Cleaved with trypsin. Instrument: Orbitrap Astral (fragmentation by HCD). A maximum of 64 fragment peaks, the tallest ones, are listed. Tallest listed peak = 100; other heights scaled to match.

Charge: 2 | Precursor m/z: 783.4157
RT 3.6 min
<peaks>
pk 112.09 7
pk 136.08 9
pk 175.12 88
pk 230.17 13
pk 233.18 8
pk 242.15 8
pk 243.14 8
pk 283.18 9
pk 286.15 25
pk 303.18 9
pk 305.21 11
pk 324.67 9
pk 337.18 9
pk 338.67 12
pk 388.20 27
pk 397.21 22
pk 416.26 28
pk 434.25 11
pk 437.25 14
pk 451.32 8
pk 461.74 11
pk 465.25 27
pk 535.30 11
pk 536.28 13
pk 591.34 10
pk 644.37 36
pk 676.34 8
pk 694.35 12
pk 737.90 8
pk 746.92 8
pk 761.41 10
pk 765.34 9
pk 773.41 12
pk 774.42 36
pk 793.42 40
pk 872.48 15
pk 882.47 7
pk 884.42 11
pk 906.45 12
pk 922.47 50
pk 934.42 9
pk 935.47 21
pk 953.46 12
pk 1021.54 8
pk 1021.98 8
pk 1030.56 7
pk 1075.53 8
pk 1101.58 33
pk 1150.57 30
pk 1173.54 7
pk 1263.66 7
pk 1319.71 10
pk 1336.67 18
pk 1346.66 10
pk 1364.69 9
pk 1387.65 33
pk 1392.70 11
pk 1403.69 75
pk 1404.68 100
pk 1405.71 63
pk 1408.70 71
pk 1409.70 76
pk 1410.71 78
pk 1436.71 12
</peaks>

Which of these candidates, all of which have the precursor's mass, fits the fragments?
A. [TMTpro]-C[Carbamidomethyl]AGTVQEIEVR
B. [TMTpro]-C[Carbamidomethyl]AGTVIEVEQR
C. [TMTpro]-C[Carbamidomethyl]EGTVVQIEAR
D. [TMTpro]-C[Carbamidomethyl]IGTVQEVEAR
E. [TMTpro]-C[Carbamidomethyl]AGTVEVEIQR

Answer E: [TMTpro]-C[Carbamidomethyl]AGTVEVEIQR.

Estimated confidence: 99%
Assignments: 175.12 y1 +R | 303.18 y2 +Q | 416.26 y3 +I | 644.37 y5 +VE | 773.41 y6 +E | 872.48 y7 +V | 1030.56 y9 +GT | 1101.58 y10 +A | 465.25 b1 +[TMTpro]-C[Carbamidomethyl] | 536.28 b2 +A | 694.35 b4 +GT | 793.42 b5 +V | 922.47 b6 +E | 1021.54 b7 +V | 1150.57 b8 +E | 1263.66 b9 +I | 286.15 y2-17 | 676.34 b4-18 | 437.25 a1 | 774.42 precursor-18^2+ | 112.09 R-17 immonium | 305.21 whole tag